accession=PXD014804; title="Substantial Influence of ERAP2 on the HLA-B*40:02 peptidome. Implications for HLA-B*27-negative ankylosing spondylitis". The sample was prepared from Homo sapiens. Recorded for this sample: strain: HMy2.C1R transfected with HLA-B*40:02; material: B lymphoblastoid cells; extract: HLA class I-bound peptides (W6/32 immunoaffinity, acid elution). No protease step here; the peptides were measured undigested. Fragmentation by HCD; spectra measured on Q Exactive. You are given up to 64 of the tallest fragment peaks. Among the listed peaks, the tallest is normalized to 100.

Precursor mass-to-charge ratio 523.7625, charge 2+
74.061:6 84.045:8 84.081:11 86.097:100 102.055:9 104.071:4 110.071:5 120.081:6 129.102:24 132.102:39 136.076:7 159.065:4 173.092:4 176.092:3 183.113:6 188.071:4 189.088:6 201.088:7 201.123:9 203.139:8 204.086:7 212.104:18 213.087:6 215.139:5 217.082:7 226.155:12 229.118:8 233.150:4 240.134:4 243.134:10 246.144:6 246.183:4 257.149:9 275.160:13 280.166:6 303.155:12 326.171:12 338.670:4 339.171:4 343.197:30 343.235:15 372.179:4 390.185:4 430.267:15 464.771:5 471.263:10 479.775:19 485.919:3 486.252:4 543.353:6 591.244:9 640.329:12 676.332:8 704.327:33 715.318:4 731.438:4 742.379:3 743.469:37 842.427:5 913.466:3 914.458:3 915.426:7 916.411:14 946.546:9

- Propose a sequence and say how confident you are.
  KEGM(ox)EIPNL
Estimated confidence: 0.98
Other contenders: n/a

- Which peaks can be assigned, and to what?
  132.102 -> y1 | 246.144 -> y2 | 343.197 -> y3 | 591.244 -> b5 | 704.327 -> b6 | 915.426 -> b8 | 229.118 -> y2-NH3 | 326.171 -> y3-NH3 | 240.134 -> b2-H2O | 640.329 -> b6-CH4SO | 676.332 -> a6 | 84.045 -> imm(E-H2O) | 84.081 -> imm(K-NH3) | 86.097 -> imm(L/I) | 102.055 -> imm(E)

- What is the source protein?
  Vacuolar protein sorting-associated protein 41 homolog (VPS41, P49754), residues 731 to 739.